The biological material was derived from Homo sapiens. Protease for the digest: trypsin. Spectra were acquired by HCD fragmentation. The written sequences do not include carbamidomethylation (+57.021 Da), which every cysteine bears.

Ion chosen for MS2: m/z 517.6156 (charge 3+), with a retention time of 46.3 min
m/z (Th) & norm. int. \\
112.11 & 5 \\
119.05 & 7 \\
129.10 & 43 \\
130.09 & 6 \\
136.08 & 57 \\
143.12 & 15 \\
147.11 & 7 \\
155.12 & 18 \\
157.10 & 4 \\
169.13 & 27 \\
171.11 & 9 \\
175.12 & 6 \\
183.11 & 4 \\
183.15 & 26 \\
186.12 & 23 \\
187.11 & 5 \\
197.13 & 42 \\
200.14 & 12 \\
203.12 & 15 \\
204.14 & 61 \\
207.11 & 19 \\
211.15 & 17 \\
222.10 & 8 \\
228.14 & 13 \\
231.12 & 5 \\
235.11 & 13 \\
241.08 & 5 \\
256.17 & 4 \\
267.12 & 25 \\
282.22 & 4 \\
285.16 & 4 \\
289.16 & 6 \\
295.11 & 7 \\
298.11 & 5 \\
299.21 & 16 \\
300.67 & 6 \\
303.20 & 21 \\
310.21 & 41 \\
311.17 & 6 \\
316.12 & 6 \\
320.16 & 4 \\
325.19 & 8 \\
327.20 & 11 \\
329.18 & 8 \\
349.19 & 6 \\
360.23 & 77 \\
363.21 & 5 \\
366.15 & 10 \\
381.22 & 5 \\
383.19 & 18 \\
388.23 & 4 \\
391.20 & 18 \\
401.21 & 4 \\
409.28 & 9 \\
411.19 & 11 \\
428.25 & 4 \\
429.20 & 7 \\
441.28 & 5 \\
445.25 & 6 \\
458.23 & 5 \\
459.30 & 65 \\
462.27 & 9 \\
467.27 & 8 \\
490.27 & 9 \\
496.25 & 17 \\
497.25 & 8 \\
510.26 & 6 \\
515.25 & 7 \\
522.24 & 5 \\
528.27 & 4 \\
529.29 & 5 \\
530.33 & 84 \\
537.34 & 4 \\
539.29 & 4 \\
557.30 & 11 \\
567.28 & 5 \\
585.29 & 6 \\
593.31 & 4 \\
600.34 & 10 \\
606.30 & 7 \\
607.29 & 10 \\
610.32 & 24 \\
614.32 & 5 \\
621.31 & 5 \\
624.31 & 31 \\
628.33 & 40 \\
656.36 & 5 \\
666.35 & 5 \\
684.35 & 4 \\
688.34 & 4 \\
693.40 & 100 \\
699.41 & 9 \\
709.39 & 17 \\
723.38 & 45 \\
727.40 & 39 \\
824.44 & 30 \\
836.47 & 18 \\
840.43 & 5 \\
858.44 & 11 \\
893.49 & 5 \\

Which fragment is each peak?
129.10,y(1)-H2O
130.09,y(1)-NH3
136.08,Imm-Y
143.12,GI-CO internal
147.11,y(1)
157.10,VG internal
171.11,GI internal
183.11,b(2)-NH3
186.12,y(2)-H2O
187.11,y(2)-NH3
200.14,b(2)
203.12,VM-CO internal
204.14,y(2)
207.11,YA-CO internal
228.14,AVG internal
231.12,VM internal
235.11,YA internal
256.17,VGV internal
267.12,MY-CO internal
295.11,MY internal
298.11,EEG-H2O internal
303.20,y(3)
311.17,b(3)-H2O
316.12,EEG internal
327.20,AVGV internal
329.18,b(3)
360.23,y(4)
366.15,MYA internal
391.20,YAVG internal
429.20,EEGI internal
458.23,b(4)
459.30,y(5)
515.25,b(5)
530.33,y(6)
600.34,a(6)
610.32,b(6)-H2O
628.33,b(6)
693.40,y(7)
699.41,a(7)
709.39,b(7)-H2O
727.40,b(7)
824.44,y(8)
840.43,b(8)-H2O
858.44,b(8)

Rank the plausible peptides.
AKEEGIVMYAVGVGK - 99%

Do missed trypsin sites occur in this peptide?
It contains 1, located after K2.

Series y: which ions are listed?
y1, y2, y3, y4, y5, y6, y7 and y8.

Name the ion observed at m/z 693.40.
It is y(7) at m/z 693.40: the last 7 residues (YAVGVGK), charge 1+.